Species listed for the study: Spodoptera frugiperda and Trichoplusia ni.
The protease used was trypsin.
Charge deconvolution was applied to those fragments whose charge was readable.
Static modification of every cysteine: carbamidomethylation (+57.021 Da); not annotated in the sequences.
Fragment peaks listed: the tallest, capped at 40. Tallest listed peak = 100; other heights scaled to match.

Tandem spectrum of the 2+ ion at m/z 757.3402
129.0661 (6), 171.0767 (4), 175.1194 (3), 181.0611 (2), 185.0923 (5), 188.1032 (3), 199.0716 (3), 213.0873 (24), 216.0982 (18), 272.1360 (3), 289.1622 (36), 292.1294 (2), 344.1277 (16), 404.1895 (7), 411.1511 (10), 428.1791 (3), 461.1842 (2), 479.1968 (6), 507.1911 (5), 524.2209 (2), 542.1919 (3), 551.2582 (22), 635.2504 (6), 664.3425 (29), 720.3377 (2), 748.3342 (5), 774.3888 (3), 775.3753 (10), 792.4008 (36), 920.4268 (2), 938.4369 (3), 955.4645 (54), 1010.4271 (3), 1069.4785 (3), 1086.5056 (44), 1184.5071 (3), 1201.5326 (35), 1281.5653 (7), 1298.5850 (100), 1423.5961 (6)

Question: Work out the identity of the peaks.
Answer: 175.1194 = y1, 289.1622 = y2, 404.1895 = y3, 551.2582 = y4, 664.3425 = y5, 792.4008 = y6, 955.4645 = y7, 1086.5056 = y8, 1201.5326 = y9, 1298.5850 = y10, 216.0982 = b2, 428.1791 = b4, 272.1360 = y2-NH3, 774.3888 = y6-H2O, 775.3753 = y6-NH3, 938.4369 = y7-NH3, 1069.4785 = y8-NH3, 1184.5071 = y9-NH3, 1281.5653 = y10-NH3, 199.0716 = b2-NH3, 411.1511 = b4-NH3, 542.1919 = b5-NH3, 188.1032 = a2, 748.3342 = prec-H2O^2+, 185.0923 = internal-PD-CO, 213.0873 = internal-PD, 292.1294 = internal-YQ, 344.1277 = internal-PDM, 507.1911 = internal-PDMY, 635.2504 = internal-PDMYQ

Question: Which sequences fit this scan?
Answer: TNPDMYQLFDNR (confidence 0.99)

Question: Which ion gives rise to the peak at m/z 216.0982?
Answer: The annotation at m/z 216.0982 is b2, which stands for the first 2 residues (TN), charge 1+.

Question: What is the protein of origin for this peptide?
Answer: procollagen-lysine 5-dioxygenase (LOC113495745, A0A7E5VQ53, Trichoplusia ni), residues 541 to 552.